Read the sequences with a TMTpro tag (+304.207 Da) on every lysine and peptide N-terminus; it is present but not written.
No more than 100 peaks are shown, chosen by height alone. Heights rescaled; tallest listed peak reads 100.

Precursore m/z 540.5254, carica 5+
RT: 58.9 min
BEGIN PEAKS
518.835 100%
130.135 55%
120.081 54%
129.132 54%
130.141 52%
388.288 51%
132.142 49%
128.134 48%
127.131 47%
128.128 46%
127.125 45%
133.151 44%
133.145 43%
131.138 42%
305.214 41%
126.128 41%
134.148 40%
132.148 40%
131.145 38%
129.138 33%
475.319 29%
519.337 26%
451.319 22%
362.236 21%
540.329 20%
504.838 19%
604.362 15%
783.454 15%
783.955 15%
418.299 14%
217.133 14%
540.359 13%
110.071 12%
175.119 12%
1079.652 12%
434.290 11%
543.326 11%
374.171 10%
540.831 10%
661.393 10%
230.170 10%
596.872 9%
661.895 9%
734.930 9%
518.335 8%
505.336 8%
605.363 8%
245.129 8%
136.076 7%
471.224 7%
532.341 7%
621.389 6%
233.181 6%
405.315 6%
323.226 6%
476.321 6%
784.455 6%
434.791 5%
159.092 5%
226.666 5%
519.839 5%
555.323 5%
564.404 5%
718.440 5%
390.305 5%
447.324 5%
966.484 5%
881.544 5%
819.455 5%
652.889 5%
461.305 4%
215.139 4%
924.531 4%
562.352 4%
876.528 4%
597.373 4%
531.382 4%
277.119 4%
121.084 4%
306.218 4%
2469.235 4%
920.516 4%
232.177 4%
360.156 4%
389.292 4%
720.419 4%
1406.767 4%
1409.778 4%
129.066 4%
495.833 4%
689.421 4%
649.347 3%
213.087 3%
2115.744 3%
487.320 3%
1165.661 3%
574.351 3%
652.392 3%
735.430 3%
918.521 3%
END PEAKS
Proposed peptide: GIEKPPFELPDFIKR
Probability correct: 99%
Monoisotopic mass: 2697.6039 Da
Precursor error: -4.9 ppm
Explained intensity: 77%
Cleavages seen: 11 of 14
Order taken from the database: P10-D11, F12-K14
Assigned peaks: 120.081 imm(F), 121.084 imm(F) isotope, 126.128 tag reporter, 127.125 tag reporter, 127.131 tag reporter, 128.128 tag reporter, 128.134 tag reporter, 129.132 tag reporter, 129.138 tag reporter, 130.135 tag reporter, 130.141 tag reporter, 131.138 tag reporter, 131.145 tag reporter, 132.142 tag reporter, 132.148 tag reporter, 133.145 tag reporter, 133.151 tag reporter, 134.148 tag reporter, 175.119 y1+, 213.087 int PD, 217.133 int PF-CO, 245.129 int PF, 277.119 int FE, 305.214 cleaved tag, 306.218 cleaved tag isotope, 360.156 int PDF, 362.236 b1+, 374.171 int PFE, 434.290 y4++, 434.791 y4++ isotope, 447.324 a2+, 471.224 int PPFE, 475.319 b2+, 476.321 b2+ isotope, 518.835 b4++, 519.337 b4++ isotope, 519.839 b4++ 2nd isotope, 562.352 int EK, 596.872 y7++, 597.373 y7++ isotope, 604.362 b3+, 605.363 b3+ isotope, 652.392 y8-H2O++, 652.889 y8-H2O++ isotope, 661.393 y8++, 661.895 y8++ isotope, 689.421 b7++, 734.930 y9++, 735.430 y9++ isotope, 783.454 y10++, 783.955 y10++ isotope, 784.455 y10++ 2nd isotope, 1079.652 y6+

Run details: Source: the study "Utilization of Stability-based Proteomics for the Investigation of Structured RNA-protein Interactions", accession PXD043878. Species: Homo sapiens. Sample conditions: strain: LNCaP; material: nuclear lysate. For digestion, trypsin was used. Instrument: Orbitrap Exploris 480; fragmentation: HCD.